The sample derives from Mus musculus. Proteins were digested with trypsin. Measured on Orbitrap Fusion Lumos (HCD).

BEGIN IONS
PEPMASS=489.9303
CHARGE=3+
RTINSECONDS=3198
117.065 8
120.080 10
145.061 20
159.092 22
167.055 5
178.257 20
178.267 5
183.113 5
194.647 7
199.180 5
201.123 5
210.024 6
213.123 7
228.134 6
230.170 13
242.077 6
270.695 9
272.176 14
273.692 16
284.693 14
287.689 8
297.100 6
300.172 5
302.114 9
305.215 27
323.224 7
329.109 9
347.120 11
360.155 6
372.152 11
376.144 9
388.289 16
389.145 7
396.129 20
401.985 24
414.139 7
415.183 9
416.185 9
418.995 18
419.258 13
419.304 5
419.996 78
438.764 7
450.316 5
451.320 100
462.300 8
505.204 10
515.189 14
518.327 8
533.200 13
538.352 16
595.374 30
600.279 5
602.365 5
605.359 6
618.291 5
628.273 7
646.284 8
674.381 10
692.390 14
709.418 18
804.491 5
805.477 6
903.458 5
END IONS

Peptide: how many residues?
11 residues long.

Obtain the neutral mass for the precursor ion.
1466.769 Da, i.e. (m/z − 1.00728) × 3.

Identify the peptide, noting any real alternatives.
1. SGSDWILNGSK[TMTpro] (prob. 99%)

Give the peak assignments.
451.320 (y1), 538.352 (y2), 595.374 (y3), 709.418 (y4), 145.061 (b2), 347.120 (b4), 533.200 (b5), 646.284 (b6), 692.390 (y4-NH3), 804.491 (y5-H2O), 805.477 (y5-NH3), 329.109 (b4-H2O), 515.189 (b5-H2O), 628.273 (b6-H2O), 117.065 (a2), 505.204 (a5), 618.291 (a6), 389.145 (int(SDW)), 159.092 (imm. W), 305.215 (cleaved tag)

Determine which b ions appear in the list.
b2, b4, b5 and b6.

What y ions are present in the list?
y1, y2, y3 and y4.

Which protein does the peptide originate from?
Long-chain specific acyl-CoA dehydrogenase, mitochondrial (Acadl, P51174), residues 191 to 201.